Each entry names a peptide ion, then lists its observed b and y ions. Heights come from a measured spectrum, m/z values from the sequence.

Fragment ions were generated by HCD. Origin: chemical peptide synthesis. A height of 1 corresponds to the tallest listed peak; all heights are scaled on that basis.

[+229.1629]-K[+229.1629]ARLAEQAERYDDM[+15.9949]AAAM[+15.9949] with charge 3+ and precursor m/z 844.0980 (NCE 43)
mz = 166.053; y = 1.000; ion = y1
mz = 237.090; y = 0.450; ion = y2
mz = 294.218; y = 0.150; ion = b1++
mz = 329.736; y = 0.067; ion = b2++
mz = 407.787; y = 0.450; ion = b3++
mz = 499.847; y = 0.067; ion = b5++
mz = 564.369; y = 0.533; ion = b6++
mz = 587.428; y = 0.333; ion = b1
mz = 628.398; y = 0.450; ion = b7++
mz = 663.917; y = 0.350; ion = b8++
mz = 728.438; y = 0.900; ion = b9++
mz = 945.534; y = 0.150; ion = b12++
mz = 1003.047; y = 0.217; ion = b13++

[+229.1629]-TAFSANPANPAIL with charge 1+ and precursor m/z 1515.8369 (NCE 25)
mz = 331.218; y = 0.010; ion = b1
mz = 402.255; y = 0.030; ion = b2
mz = 413.276; y = 0.040; ion = y4
mz = 549.323; y = 0.070; ion = b3
mz = 636.355; y = 0.060; ion = b4
mz = 695.409; y = 0.120; ion = y7
mz = 707.393; y = 0.140; ion = b5
mz = 809.452; y = 0.030; ion = y8
mz = 821.435; y = 0.600; ion = b6
mz = 918.488; y = 0.040; ion = b7
mz = 989.525; y = 0.250; ion = b8
mz = 1103.568; y = 1.000; ion = b9
mz = 1200.621; y = 0.030; ion = b10
mz = 1271.658; y = 0.190; ion = b11
mz = 1384.742; y = 0.350; ion = b12

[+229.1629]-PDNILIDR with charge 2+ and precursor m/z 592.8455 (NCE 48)
mz = 175.119; y = 1.000; ion = y1
mz = 290.146; y = 0.090; ion = y2
mz = 403.230; y = 0.050; ion = y3
mz = 442.250; y = 0.400; ion = b2
mz = 516.314; y = 0.050; ion = y4
mz = 556.293; y = 0.570; ion = b3
mz = 629.398; y = 0.030; ion = y5
mz = 669.377; y = 0.180; ion = b4
mz = 743.441; y = 0.110; ion = y6
mz = 782.461; y = 0.050; ion = b5
mz = 858.468; y = 0.010; ion = y7